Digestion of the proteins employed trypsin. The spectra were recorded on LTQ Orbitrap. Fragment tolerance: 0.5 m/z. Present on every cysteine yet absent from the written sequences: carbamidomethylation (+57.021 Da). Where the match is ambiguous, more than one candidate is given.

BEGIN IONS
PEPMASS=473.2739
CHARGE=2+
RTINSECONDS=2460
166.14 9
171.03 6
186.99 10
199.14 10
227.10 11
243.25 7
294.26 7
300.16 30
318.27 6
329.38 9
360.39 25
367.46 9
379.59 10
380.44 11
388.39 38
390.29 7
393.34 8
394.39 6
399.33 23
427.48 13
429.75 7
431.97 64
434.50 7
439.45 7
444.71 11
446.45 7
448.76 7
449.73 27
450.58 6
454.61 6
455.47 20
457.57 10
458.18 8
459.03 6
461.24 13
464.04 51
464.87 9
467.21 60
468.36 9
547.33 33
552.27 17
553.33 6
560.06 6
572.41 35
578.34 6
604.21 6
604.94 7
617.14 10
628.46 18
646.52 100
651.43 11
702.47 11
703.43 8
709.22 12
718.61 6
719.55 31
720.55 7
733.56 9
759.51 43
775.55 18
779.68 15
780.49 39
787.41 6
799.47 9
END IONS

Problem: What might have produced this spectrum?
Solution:
#1 DAIVTWIK | secure, 98%

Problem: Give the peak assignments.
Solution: y3 = 446.45, y4 = 547.33, y5 = 646.52, y6 = 759.51, y6(2+) = 380.44, b2 = 186.99, b3 = 300.16, b4 = 399.33, b7 = 799.47, y2-NH3 = 243.25, y5-H2O = 628.46, precursor-H2O(2+) = 464.04

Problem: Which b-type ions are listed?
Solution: b2, b3, b4 and b7.

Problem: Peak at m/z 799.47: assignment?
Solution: At m/z 799.47: b7, corresponding to the first 7 residues (DAIVTWI), charge 1+.